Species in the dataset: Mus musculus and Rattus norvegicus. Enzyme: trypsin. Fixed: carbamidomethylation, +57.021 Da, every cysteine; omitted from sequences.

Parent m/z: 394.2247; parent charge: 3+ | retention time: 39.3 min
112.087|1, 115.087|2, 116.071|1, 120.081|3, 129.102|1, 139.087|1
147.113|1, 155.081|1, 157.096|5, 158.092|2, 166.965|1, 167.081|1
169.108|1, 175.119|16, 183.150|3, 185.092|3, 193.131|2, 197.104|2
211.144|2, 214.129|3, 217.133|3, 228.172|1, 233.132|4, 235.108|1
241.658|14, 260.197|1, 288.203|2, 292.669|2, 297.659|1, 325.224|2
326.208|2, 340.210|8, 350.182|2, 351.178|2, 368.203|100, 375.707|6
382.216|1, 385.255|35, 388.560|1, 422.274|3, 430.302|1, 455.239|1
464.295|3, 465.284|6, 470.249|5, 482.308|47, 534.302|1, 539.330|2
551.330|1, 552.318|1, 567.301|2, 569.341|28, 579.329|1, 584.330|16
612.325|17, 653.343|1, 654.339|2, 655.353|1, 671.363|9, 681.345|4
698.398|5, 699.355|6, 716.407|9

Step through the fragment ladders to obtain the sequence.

Converting the precursor at m/z 394.2247 (3+) to neutral mass gives 1179.652 Da.

y fragments, read from the C-terminus, starting with one water and one proton (19.018):
y1 175.119: +156.101 = R
y2 288.203: +113.084 = L/I
y3 385.255: +97.052 = P
y4 482.308: +97.053 = P
y5 569.341: +87.033 = S
y6 716.407: +147.066 = F
What is left from the last y ion to MH+: 464.25 = a stretch that the mass alone does not identify

Start at 1.007 (a proton) and follow the b series from the N-terminus:
b2 214.129: +213.122 = perhaps G + R, or N + V (order unknown)
b4 368.203: +154.074 = perhaps G + P (order unknown)
b6 612.325: +244.122 = perhaps F + P, or L/I + M (order unknown)
b7 699.355: +87.030 = S

b 368.203 plus y 716.407 differs from the neutral mass plus two protons by 97.06 = P

Putting the steps together: [gap 213.122][gap 154.074]PFSPPLR. This is not a full sequence. Each L may be isoleucine.

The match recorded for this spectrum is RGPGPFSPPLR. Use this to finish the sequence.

RG accounts for the 213.122 gap (calc. 213.123).
PG accounts for the 154.074 gap (calc. 154.074).
Its calculated mass is 1179.651 Da, and the precursor gives 1179.652.

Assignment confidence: 0.99
Fragment assignments: imm(R-NH3) = 112.09, imm(F) = 120.08, int(GP) = 155.08, int(SP-CO) = 157.10, y1-NH3 = 158.09, int(SP-H2O) = 167.08, y1 = 175.12, int(PL-CO) = 183.15, int(SP) = 185.09, y3²⁺ = 193.13, b2-NH3 = 197.10, int(PL) = 211.14, b2 = 214.13, b5²⁺ = 233.13, int(FS) = 235.11, y4²⁺ = 241.66, y2 = 288.20, b6-H2O²⁺ = 297.66, a4 = 340.21, b7²⁺ = 350.18, b4-NH3 = 351.18, b4 = 368.20, y3 = 385.26, y4-H2O = 464.30, y4-NH3 = 465.28, y4 = 482.31, y5-H2O = 551.33, y5-NH3 = 552.32, y5 = 569.34, a6 = 584.33, b6 = 612.33, a7 = 671.36, b7-H2O = 681.35, y6-H2O = 698.40, b7 = 699.36, y6 = 716.41